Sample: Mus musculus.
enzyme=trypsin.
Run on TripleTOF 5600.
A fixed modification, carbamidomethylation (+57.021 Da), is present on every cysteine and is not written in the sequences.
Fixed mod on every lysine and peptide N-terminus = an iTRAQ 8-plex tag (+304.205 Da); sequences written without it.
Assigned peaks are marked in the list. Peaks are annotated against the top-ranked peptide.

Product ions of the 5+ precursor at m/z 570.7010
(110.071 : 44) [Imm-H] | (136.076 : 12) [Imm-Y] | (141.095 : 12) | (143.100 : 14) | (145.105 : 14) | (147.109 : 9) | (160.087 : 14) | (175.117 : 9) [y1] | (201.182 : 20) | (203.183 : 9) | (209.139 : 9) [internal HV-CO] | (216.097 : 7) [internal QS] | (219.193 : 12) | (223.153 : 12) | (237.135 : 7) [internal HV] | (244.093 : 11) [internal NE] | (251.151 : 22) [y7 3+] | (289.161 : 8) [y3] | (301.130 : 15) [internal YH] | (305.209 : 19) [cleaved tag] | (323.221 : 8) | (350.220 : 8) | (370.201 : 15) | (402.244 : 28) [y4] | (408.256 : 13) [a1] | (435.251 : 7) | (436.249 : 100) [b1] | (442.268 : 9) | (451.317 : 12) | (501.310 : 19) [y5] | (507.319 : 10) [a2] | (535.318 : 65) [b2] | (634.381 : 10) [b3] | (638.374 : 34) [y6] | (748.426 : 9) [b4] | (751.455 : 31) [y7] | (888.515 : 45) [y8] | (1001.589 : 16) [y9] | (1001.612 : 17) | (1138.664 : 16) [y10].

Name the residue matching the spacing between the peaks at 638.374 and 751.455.
For a gap of 113.081, the match is leucine or isoleucine (L/I), with residue mass 113.084.

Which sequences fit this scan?
  MVVNEGADGGQSVYHIHLHVLGGR (0.99)